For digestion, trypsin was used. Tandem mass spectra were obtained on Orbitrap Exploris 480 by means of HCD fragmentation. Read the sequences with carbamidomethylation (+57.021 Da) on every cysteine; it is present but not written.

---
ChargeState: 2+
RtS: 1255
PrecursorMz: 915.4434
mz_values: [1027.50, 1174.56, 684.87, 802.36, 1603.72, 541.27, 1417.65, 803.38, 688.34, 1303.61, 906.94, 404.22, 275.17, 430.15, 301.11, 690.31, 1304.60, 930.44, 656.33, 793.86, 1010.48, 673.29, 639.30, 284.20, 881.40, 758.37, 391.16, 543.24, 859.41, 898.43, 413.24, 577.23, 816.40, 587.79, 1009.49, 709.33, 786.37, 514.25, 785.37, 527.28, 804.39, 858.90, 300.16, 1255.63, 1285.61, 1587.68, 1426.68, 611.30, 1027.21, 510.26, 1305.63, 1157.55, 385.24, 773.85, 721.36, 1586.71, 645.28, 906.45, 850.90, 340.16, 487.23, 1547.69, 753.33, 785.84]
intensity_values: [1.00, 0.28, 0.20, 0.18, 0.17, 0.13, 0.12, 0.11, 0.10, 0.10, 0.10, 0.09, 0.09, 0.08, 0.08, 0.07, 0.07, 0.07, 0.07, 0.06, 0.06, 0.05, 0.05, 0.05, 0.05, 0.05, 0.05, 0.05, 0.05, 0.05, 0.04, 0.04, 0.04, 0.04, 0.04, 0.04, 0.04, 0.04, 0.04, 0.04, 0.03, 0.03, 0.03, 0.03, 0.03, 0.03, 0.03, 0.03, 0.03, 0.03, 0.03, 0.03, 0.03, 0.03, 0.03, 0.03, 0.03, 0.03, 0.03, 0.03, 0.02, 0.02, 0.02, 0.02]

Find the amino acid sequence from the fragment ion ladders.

Precursor m/z = 915.4434, charge = 2+, neutral mass = 1828.872 Da.

Stepping through the y ions from the C-terminus, beginning from water plus a proton (19.018):
y(n) 275.17: +256.15 = a gap (could be K + Q, in either order)
y(n) 404.22: +129.05 = E
y(n) 541.27: +137.05 = H
y(n) 688.34: +147.07 = F
y(n) 816.40: +128.06 = Q
y(n) 930.44: +114.04 = N
y(n) 1027.50: +97.06 = P
y(n) 1174.56: +147.06 = F
y(n) 1303.61: +129.05 = E
y(n) 1417.65: +114.04 = N
y(n) 1603.72: +186.07 = a gap (could be W, or A + D, or E + G, in either order)
The last y ion falls 226.16 short of MH+, which corresponds to tentatively L/I + L/I

b series, read from the N-terminus, starting from a proton (1.007):
b(n) 284.20: +283.19 = an open gap
b(n) 413.24: +129.04 = E
b(n) 527.28: +114.04 = N
b(n) 656.33: +129.05 = E
b(n) 1426.68: +770.35 = an open gap

From b 284.20, y 1603.72 and the neutral mass: 57.03 = G

So far the sequence reads <gap 226.16>GENEFPNQFHE<gap 256.15>, with masses in place of the unread parts.

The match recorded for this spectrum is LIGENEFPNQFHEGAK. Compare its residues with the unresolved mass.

The gap of 226.16 is LI, calculated 226.168.
The gap of 256.15 is GAK, calculated 256.154.
Its calculated mass is 1828.874 Da, and the precursor gives 1828.872.

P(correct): 0.99
Annotated peaks:
1027.50 → y9
1174.56 → y10
802.36 → y14^2
1603.72 → y14
541.27 → y5
1417.65 → y12
688.34 → y6
1303.61 → y11
906.94 → parent-17^2
404.22 → y4
275.17 → y3
301.11 → int GEN
930.44 → y8
656.33 → b6
793.86 → y14-17^2
639.30 → b6-17
284.20 → b3
391.16 → int NEF
859.41 → y15^2 M+1
413.24 → b4
816.40 → y7
587.79 → y10^2
1009.49 → y9-18
709.33 → y12^2
786.37 → b7-17
514.25 → y9^2
527.28 → b5
858.90 → y15^2
300.16 → int IGE
1285.61 → y11-18
1426.68 → b12
510.26 → b5-17
1157.55 → y10-17
385.24 → a4
773.85 → y13^2
906.45 → parent-18^2
340.16 → int PNQ
487.23 → int FPNQ
753.33 → int PNQFHE